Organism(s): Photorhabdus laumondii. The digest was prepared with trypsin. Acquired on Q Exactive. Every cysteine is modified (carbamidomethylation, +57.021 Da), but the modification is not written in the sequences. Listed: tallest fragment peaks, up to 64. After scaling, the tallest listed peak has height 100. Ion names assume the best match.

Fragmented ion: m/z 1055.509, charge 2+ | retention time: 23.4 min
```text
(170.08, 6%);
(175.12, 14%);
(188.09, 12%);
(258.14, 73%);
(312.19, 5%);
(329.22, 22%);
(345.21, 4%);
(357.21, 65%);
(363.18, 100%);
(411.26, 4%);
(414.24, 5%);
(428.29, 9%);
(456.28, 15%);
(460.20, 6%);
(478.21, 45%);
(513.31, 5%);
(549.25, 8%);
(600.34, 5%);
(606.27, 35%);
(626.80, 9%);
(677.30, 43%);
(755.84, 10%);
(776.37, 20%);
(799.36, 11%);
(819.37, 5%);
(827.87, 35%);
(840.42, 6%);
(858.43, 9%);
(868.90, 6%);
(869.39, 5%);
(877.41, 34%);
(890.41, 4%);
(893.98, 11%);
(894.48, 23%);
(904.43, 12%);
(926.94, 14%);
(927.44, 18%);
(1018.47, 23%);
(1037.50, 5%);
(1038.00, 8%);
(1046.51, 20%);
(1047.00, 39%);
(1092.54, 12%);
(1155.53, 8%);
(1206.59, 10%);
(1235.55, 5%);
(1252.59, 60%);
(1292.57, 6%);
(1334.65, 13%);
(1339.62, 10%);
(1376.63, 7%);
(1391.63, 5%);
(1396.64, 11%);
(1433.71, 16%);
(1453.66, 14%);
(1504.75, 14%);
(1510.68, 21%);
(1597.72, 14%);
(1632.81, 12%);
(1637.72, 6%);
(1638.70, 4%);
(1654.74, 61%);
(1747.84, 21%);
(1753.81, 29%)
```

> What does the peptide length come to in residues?
Number of residues: 23.

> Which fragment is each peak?
363.18,y3
258.14,b3
357.21,b4
1654.74,y18
1252.59,y12
478.21,y4
677.30,y7
1047.00,parent-NH3^2
827.87,y18^2
606.27,y6
877.41,y19^2
1753.81,y19
1018.47,y10
329.22,a4
1510.68,y16
1747.84,b20
776.37,y8
1046.51,parent-H2O^2
927.44,y20^2 isotope
1433.71,b16
456.28,b5
1597.72,y17
926.94,y20^2
1504.75,b17
175.12,y1
1453.66,y15
1334.65,b15
904.43,y9
1632.81,b19
1092.54,b13
799.36,y17^2
1396.64,y14
1339.62,y13
1206.59,b14
755.84,y16^2
626.80,y12^2
428.29,a5
858.43,b11
1155.53,y11
549.25,y5
1637.72,y18-NH3
460.20,y4-H2O
840.42,b11-H2O
513.31,b6
1235.55,y12-NH3
819.37,y18-NH3^2
600.34,b7
1638.70,y18-NH3 isotope

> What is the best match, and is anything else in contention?
SGLVVGSGGGSPHNQVAGADGMR (confidence 99%)

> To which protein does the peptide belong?
3-oxoacyl-[acyl-carrier-protein] synthase 1 (fabB, A0A6L9JP37), residues 98 to 120.

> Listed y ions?
y1, y3, y4, y5, y6, y7, y8, y9, y10, y11, y12, y13, y14, y15, y16, y17, y18, y19 and y20.

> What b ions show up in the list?
b3, b4, b5, b6, b7, b11, b13, b14, b15, b16, b17, b19 and b20.